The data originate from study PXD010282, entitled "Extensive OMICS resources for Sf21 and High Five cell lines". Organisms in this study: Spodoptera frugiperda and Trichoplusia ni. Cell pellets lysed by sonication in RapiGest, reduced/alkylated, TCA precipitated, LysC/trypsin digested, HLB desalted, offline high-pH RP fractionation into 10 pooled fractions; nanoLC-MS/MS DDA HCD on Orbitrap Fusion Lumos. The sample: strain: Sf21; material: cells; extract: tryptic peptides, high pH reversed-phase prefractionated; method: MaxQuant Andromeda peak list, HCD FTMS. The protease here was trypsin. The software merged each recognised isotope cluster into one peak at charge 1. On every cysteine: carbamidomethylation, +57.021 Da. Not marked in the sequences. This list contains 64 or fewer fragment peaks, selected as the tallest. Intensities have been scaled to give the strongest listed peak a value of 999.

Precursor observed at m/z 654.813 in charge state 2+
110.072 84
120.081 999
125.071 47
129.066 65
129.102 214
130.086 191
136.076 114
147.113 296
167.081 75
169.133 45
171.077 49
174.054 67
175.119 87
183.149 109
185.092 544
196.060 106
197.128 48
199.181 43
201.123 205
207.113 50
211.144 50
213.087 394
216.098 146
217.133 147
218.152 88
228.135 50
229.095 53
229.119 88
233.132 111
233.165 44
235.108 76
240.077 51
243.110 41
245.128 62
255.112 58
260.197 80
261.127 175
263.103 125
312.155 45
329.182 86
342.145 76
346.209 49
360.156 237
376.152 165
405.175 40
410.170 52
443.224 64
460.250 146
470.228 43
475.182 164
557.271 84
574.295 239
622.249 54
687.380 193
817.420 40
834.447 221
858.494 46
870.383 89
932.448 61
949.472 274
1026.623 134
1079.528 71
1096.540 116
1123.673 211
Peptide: DPFDFLNNQAK
Conf.: 0.99
Formula: C59H85N15O19 | Theoretical neutral mass: 1307.6146 Da | Share of listed intensity explained: 68% | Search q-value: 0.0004 | Residues whose order the peaks leave open: D1-P2
Interpreted peaks: {"120.081": "immonium F", "185.092": "a2", "213.087": "b2", "147.113": "y1", "949.472": "y8", "574.295": "y5", "360.156": "b3", "834.447": "y7", "129.102": "y1-18", "201.123": "y2-17", "687.380": "y6", "130.086": "y1-17", "475.182": "b4", "217.133": "int(PF-28)", "460.250": "y4", "263.103": "int(FD)", "1096.540": "y9", "218.152": "y2", "329.182": "y3-17", "557.271": "y5-17", "342.145": "b3-18", "235.108": "int(FD-28)", "443.224": "y4-17", "245.128": "int(PF)", "932.448": "y8-17", "622.249": "b5", "229.095": "int(NN)", "410.170": "int(FDF)", "228.135": "int(LN)", "346.209": "y3", "243.110": "int(NQ)", "817.420": "y7-17"}